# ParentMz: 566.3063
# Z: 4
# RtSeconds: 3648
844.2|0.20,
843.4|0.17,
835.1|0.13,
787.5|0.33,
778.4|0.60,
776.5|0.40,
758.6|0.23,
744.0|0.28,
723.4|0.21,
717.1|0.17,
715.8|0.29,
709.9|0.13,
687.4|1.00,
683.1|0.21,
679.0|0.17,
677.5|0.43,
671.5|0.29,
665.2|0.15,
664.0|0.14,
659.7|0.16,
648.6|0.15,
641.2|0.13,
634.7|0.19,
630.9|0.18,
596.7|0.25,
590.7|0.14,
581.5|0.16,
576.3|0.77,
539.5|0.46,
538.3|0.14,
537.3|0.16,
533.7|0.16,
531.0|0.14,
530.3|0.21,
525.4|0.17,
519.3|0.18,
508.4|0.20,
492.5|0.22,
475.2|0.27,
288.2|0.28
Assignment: VDQDQNVVHPQLLSLTSQLK - 90%
Precursor error: -2.4 ppm
Cleavages seen: 7 of 19
Order not fixed by the main ion series: V1-V8, H9-Q11, S17-K20
Fragment assignments: y4+ 475.2 | y5+ 576.3 | y7+ 776.5 | y12++ 683.1 | b11++ 630.9 | b12++ 687.4 | b13++ 744.0 | b14++ 787.5 | b15++ 844.2 | y6-H2O+ 671.5 | b14-H2O++ 778.4 | b15-H2O++ 835.1

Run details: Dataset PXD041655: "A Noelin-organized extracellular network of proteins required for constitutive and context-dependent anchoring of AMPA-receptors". Species listed for the study: Mus musculus and Rattus norvegicus. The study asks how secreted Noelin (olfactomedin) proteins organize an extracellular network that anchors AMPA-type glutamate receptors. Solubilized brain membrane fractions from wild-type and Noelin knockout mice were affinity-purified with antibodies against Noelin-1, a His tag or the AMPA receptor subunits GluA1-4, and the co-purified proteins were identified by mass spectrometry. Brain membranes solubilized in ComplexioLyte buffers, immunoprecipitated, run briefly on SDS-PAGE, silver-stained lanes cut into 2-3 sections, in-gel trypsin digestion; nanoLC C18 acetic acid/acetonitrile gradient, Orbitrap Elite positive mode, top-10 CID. Sample details: method: Orbitrap Elite, nanoLC-MS/MS, CID top-10, positive; genotype: Noelin-1/2/3 triple knockout; treatment: affinity purification with anti-GluA1-4 antibody mix. Proteins were cut into peptides with trypsin. The spectra were recorded with CID fragmentation. Fragments were measured at unit resolution, so match them within 0.5 m/z.